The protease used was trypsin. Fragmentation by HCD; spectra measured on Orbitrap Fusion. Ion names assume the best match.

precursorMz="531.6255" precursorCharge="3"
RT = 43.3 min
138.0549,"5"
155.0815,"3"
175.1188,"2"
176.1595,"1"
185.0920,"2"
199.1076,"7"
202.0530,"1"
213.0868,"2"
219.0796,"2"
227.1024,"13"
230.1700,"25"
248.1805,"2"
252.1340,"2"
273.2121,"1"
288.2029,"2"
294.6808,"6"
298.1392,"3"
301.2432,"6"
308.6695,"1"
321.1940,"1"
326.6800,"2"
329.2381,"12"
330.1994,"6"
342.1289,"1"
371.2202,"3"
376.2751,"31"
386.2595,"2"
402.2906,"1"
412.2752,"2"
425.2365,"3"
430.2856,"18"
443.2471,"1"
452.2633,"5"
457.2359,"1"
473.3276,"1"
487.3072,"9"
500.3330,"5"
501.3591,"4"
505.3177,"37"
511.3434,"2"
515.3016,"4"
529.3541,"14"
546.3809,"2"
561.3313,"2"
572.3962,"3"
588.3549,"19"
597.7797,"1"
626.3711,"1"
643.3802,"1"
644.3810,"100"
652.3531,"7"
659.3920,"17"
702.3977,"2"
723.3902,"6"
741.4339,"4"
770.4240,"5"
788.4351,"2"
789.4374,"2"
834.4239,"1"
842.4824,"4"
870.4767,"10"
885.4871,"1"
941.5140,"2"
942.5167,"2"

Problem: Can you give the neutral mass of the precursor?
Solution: M = (m/z − 1.00728) × 3 = 1591.855 Da.

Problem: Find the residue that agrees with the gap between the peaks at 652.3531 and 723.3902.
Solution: Spacing 71.0371 -> alanine (A), residue mass 71.0371.

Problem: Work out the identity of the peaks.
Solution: 376.2751 y1 +K(+229.16), 505.3177 y2 +E, 652.3531 y3 +M(+15.99), 326.6800 y3^2, 723.3902 y4 +A, 329.2381 b1 +(+229.16)-V, 430.2856 b2 +T, 529.3541 b3 +V, 644.3810 b4 +D, 741.4339 b5 +P, 870.4767 b6 +E, 941.5140 b7 +A, 487.3072 y2-18, 588.3549 y3-64, 294.6808 y3-64^2, 659.3920 y4-64, 788.4351 y5-64, 834.4239 y5-18, 885.4871 y6-64, 412.2752 b2-18, 511.3434 b3-18, 626.3711 b4-18, 301.2432 a1, 402.2906 a2, 501.3591 a3, 842.4824 a6, 185.0920 int DP-28, 199.1076 int PE-28, 213.0868 int DP, 219.0796 int AM(+15.99), 227.1024 int PE, 298.1392 int PEA, 342.1289 int DPE, 230.1700 intact tag, 789.4374 y5-64 M+1, 942.5167 b7 M+1

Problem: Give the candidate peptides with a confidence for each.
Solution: (+229.16)-VTVDPEAM(+15.99)EK(+229.16)
How sure: 0.99

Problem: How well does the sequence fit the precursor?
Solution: Theoretical m/z = 531.6250, thus error = +0.9 ppm.

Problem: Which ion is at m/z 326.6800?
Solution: That's y3^2 at m/z 326.6800, in other words the last 3 residues (MEK), charge 2+.

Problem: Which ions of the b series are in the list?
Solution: b1, b2, b3, b4, b5, b6 and b7.

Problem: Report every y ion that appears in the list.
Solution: y1, y2, y3 and y4.